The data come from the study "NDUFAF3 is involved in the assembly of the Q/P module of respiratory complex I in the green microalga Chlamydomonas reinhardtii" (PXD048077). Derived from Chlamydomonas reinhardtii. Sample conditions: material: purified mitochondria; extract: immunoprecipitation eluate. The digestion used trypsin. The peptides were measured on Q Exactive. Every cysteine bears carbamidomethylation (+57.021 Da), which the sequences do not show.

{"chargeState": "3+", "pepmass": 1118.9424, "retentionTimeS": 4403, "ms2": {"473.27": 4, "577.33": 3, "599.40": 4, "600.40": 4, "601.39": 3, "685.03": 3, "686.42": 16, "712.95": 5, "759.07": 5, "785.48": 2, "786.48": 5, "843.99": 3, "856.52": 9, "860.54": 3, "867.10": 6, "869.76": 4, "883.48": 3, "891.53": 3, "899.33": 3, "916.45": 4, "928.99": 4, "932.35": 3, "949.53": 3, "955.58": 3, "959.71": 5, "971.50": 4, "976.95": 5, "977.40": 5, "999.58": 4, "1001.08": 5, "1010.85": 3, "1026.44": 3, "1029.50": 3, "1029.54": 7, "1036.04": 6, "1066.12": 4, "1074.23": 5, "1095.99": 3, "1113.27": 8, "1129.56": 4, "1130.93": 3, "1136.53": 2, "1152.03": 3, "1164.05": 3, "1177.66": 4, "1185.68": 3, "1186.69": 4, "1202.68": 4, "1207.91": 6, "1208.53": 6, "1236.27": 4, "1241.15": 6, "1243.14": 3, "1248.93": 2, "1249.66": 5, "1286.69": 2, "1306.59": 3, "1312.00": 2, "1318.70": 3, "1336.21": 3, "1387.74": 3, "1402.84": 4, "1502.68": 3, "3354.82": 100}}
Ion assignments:
686.42 y6
785.48 y7
856.52 y8
949.53 y18^2
955.58 y9
1029.54 y19^2
1036.04 b20^2
1113.27 parent-NH3^3
1185.68 y11
1186.69 y11+i
1241.15 b24-H2O^2
3354.82 parent
ID: LKPPFPAGVGLYGCPTTVTNVETVAVSPTILR 90%
Modifications: only the fixed ones
Monoisotopic mass: 3353.8057 Da
Precursor error: -0.1 ppm
Residues the ladder does not order: L1-G13, P15-N20, E22-T23, S27-R32